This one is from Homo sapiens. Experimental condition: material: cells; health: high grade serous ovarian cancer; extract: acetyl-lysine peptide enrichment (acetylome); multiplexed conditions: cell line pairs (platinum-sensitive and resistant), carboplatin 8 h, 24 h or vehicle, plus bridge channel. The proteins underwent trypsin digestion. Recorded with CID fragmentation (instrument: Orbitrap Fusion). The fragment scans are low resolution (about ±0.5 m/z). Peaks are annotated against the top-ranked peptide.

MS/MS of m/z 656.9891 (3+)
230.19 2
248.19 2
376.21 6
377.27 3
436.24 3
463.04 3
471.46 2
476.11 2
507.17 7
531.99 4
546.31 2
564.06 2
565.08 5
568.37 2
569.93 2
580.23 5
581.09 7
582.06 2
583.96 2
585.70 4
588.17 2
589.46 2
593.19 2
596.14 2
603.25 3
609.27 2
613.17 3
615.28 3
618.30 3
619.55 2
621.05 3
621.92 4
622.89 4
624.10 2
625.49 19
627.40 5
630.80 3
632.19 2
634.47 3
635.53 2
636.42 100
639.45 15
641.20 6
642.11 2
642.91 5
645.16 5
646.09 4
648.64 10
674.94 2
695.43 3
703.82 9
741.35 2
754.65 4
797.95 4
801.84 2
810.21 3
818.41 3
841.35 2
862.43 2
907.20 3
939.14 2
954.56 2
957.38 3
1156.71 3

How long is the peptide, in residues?
14 residues in total.

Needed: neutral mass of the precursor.
M = (m/z − 1.00728) × 3 = 1967.945 Da.

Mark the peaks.
436.24 is y3, 957.38 is y7, 639.45 is y10^2+, 703.82 is b10^2+, 546.31 is y4-H2O

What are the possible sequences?
[TMT6plex]-GK[Acetyl]M[Oxidation]SSYAFFVQTC[Carbamidomethyl]R (confidence 95%)

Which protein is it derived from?
High mobility group protein B1 (HMGB1, P09429), residues 11 to 24; number of other genes with the same peptide: 2.